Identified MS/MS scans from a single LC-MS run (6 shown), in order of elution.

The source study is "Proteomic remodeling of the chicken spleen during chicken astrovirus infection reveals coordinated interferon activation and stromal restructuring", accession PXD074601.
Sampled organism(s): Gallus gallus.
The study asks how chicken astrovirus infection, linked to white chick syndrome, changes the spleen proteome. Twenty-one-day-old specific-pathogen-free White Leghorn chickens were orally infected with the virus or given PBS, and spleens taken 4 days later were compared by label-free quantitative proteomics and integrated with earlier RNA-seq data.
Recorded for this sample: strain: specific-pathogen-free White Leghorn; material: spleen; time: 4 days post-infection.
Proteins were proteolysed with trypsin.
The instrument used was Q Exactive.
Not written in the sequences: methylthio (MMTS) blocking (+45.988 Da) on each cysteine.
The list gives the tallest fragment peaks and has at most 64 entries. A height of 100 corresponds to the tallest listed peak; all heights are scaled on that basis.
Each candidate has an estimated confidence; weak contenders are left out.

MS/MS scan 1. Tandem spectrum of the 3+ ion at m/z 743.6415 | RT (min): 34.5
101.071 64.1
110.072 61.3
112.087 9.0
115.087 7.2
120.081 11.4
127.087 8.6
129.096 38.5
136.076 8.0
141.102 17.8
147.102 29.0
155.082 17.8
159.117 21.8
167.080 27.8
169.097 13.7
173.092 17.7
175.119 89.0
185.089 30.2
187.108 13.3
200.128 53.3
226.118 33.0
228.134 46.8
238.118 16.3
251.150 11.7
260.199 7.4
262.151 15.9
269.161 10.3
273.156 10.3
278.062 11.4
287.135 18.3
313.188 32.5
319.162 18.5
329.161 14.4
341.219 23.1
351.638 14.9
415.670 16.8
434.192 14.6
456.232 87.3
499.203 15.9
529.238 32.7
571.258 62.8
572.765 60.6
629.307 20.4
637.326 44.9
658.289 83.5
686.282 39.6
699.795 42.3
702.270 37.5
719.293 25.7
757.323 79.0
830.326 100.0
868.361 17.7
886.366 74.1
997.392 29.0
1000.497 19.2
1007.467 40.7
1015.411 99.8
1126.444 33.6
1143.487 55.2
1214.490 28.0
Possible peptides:
  APGACQQQPSAQEEADDGHSR with an M+1 precursor (confident)
Mods: only the fixed ones; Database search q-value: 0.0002; Source protein: Amine oxidase (AOC3, A0A1D5PTV1); Location: 30-50
Explained peaks: 101.071 immonium Q, 110.072 immonium H, 112.087 immonium R-NH3, 127.087 int PG-CO, 141.102 a2, 155.082 int PG, 169.097 b2, 175.119 y1, 226.118 b3, 262.151 y2, 278.062 int CQ, 287.135 int SAQ, 456.232 y4, 499.203 y9-H2O 2+, 571.258 y5, 686.282 y6, 699.795 y13 2+, 702.270 b7, 757.323 y7, 830.326 b8, 868.361 y8-H2O, 886.366 y8, 997.392 b10-NH3, 1015.411 y9, 1126.444 y10-NH3

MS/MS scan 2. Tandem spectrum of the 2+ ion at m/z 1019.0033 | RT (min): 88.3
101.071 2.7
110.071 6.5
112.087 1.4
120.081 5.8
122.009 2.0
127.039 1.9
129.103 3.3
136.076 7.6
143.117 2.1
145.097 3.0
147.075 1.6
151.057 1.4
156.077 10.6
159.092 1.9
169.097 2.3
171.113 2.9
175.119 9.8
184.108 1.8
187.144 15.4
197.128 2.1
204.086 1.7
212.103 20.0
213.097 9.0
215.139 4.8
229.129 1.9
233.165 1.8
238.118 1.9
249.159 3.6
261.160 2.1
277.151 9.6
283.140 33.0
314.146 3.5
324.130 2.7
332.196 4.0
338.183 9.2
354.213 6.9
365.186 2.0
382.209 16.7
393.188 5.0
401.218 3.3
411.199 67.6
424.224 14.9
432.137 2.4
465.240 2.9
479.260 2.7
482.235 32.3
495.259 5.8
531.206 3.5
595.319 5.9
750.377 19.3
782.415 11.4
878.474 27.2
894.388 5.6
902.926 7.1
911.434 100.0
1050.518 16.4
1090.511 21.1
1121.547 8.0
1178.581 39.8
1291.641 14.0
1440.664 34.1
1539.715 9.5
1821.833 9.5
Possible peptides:
  TIPNAVCLGAGDKPVSEYR with an M+1 precursor (confident)
Mods: only the fixed ones; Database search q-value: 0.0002; Source protein: Dedicator of cytokinesis 2 (DOCK2, A0A8V0Y6F6); Location: 472-490
Explained peaks: 112.087 immonium R-NH3, 136.076 immonium Y, 143.117 int AV-CO, 171.113 int AV, 175.119 y1, 184.108 int PN-CO, 187.144 a2, 197.128 b2-H2O, 212.103 int PN, 215.139 b2, 283.140 int PNA, 338.183 y2, 382.209 int PNAV, 479.260 b5-H2O, 531.206 int PNAVC, 750.377 y6, 878.474 y7, 902.926 y17-NH3 2+, 911.434 y17 2+, 1050.518 y9, 1121.547 y10, 1178.581 y11, 1440.664 y13, 1539.715 y14, 1821.833 y17

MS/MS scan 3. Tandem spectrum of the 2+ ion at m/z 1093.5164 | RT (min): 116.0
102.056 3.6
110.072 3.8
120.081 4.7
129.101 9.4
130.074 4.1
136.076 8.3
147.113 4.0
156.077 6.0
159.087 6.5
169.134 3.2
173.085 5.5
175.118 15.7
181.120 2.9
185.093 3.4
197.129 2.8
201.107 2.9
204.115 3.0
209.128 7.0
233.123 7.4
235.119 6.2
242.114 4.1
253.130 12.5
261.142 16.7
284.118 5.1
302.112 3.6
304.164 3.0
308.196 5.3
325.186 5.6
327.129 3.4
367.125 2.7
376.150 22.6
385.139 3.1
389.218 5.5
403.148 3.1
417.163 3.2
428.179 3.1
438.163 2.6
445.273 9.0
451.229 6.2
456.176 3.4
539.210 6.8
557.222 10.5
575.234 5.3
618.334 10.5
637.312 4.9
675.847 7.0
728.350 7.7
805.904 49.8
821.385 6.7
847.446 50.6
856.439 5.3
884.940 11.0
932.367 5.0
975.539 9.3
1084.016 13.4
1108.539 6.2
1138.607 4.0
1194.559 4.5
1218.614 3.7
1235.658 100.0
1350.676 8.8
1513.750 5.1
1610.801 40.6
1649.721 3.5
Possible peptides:
  ATEDGTPYDPYKPLWFER with an M+1 precursor (confident)
Mods: none; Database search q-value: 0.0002; Source protein: Oxysterol-binding protein (OSBP, A0A8V0ZKA8); Location: 710-727
Explained peaks: 102.056 immonium E, 120.081 immonium F, 136.076 immonium Y, 175.118 y1, 304.164 y2, 376.150 int PYD, 389.218 int PYK, 403.148 int TEDG, 417.163 b4, 451.229 y3, 456.176 b5-H2O, 557.222 b6-H2O, 575.234 b6, 618.334 y9 2+, 637.312 y4, 675.847 y10 2+, 805.904 y12 2+, 847.446 y6, 856.439 y13 2+, 884.940 y14 2+, 932.367 b9-H2O, 975.539 y7, 1084.016 p-H2O 2+, 1138.607 y8, 1235.658 y9, 1350.676 y10, 1513.750 y11, 1610.801 y12

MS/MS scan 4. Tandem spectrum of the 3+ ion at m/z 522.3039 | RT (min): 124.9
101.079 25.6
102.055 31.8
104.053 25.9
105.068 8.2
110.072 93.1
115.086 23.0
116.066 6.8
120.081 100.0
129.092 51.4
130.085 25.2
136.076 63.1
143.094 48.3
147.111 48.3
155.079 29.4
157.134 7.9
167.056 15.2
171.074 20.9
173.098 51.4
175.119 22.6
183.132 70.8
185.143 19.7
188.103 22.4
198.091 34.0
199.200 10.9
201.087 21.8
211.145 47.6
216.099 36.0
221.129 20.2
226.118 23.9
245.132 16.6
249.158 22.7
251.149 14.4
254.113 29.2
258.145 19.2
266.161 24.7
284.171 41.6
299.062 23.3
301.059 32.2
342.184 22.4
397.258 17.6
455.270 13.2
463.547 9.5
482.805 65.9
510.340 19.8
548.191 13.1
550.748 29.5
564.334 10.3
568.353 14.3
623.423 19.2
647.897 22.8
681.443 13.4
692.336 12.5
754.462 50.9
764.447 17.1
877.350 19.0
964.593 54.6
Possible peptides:
  EAAASGLPLMIIIHK with an M+1 precursor (confident)
Mods: none; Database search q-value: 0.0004; Source protein: Thioredoxin domain-containing protein 12 (TXNDC12, A0A8V1A059); Location: 49-63
Explained peaks: 102.055 a1, 104.053 immonium M, 110.072 immonium H, 130.085 y1-NH3, 147.111 y1, 201.087 b2, 216.099 int ASG, 254.113 b3-H2O, 258.145 int SGL, 266.161 y2-H2O, 284.171 y2, 342.184 int PLM, 397.258 y3, 455.270 int LPLM, 482.805 y8 2+, 510.340 y4, 568.353 int PLMII, 623.423 y5, 754.462 y6, 964.593 y8

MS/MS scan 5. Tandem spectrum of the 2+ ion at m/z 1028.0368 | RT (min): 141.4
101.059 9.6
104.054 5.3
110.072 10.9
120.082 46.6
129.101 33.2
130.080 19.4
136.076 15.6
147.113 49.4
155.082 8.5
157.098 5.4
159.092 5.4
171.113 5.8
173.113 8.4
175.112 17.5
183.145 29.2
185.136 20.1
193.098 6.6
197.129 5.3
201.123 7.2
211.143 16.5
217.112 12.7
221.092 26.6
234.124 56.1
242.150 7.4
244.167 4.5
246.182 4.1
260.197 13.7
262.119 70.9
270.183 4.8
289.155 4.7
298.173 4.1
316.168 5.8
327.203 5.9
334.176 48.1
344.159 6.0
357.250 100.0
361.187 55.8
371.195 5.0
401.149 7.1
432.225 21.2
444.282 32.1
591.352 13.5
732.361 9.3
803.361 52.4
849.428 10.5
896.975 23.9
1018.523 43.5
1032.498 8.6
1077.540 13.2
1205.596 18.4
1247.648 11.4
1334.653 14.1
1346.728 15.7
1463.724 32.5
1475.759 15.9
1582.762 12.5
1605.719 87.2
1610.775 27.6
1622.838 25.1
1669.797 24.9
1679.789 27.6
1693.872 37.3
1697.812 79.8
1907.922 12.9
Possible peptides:
  NFVAFEVLREEEFSPLK with an M+1 precursor (confident)
Mods: none; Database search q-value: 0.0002; Source protein: UDP-N-acetylglucosamine pyrophosphorylase 1 like 1 (UAP1L1, A0A8V1AFW1); Location: 390-406
Explained peaks: 120.082 immonium F, 129.101 y1-H2O, 147.113 y1, 171.113 int VA, 211.143 int PL, 234.124 a2, 260.197 y2, 262.119 b2, 298.173 int SPL, 344.159 b3-NH3, 357.250 y3, 361.187 b3, 432.225 b4, 444.282 y4, 591.352 y5, 732.361 b12 2+, 849.428 y7, 896.975 y15 2+, 1018.523 p-H2O 2+, 1247.648 y10, 1334.653 b11, 1346.728 y11, 1463.724 b12, 1475.759 y12, 1610.775 b13, 1622.838 y13, 1679.789 b14-H2O, 1693.872 y14, 1697.812 b14, 1907.922 b16

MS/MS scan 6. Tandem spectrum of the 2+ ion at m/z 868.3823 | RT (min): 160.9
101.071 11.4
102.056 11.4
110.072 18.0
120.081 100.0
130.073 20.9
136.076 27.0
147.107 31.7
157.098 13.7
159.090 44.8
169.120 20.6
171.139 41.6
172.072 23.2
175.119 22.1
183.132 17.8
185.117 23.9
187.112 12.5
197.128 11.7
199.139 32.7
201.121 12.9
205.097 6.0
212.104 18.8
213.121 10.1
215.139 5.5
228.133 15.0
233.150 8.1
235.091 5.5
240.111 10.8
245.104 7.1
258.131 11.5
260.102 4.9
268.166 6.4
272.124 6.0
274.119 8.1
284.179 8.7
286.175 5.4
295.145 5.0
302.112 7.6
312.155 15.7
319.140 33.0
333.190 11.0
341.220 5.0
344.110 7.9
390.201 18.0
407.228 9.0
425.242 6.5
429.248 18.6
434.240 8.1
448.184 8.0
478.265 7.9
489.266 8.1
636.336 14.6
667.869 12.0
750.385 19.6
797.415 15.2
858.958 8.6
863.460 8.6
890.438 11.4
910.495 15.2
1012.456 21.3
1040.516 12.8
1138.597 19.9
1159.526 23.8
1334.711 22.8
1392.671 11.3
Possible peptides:
  NGFEQFCINFVNEK with an M+1 precursor (confident)
Mods: only the fixed ones; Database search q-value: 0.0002
Explained peaks: 101.071 immonium Q, 102.056 immonium E, 120.081 immonium F, 172.072 b2, 302.112 b3-NH3, 319.140 b3, 390.201 y3, 448.184 b4, 489.266 y4, 636.336 y5, 750.385 y6, 863.460 y7, 1012.456 y8, 1159.526 y9